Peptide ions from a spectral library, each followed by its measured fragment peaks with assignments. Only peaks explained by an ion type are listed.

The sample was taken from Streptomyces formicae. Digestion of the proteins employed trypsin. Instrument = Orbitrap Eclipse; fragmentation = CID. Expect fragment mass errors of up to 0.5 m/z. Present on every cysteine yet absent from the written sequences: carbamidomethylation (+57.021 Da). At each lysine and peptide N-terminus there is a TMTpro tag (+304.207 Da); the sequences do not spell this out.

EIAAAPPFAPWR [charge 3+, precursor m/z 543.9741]
345.22	9	b4(2+)
380.73	16	b5(2+)
429.25	4	b6(2+)
435.77	100	y7(2+)
471.45	8	y8(2+)
618.42	4	b3
689.42	11	b4
690.36	2	b4 isotope
760.48	51	b5
761.43	10	b5 isotope
773.44	8	y6
774.44	3	y6 isotope
870.46	17	y7
871.46	7	y7 isotope
Confidence: almost certain, 99%

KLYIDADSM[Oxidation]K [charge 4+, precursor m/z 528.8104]
299.64	19	y2(2+)
343.17	27	y3(2+)
451.34	64	y1
452.28	8	y1 isotope
493.76	100	y6(2+)
507.38	12	b3(2+)
563.85	14	b4(2+)
598.41	13	y2
621.39	26	b5(2+)
656.91	30	b6(2+)
714.39	37	b7(2+)
748.90	8	b8-18(2+)
757.93	22	b8(2+)
Confidence: almost certain, 99%

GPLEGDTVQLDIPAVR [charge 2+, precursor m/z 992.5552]
362.24	5	b1
442.30	14	y4
537.35	3	y5-18
555.38	72	y5
572.38	6	b3
670.44	5	y6
701.41	15	b4
783.48	4	y7
873.51	28	b6
911.52	8	y8
974.45	7	b7
983.54	5	precursor-18(2+)
1073.64	11	b8
1111.68	31	y10
1112.56	6	y10 isotope
1201.56	5	b9
1226.66	4	y11
1283.76	27	y12
1314.72	10	b10
1411.75	5	b11-18
1412.77	12	y13
1429.80	100	b11
1430.73	16	b11 isotope
1542.85	30	b12
1622.90	18	y15
1623.86	5	y15 isotope
1810.03	6	b15
Confidence: almost certain, 99%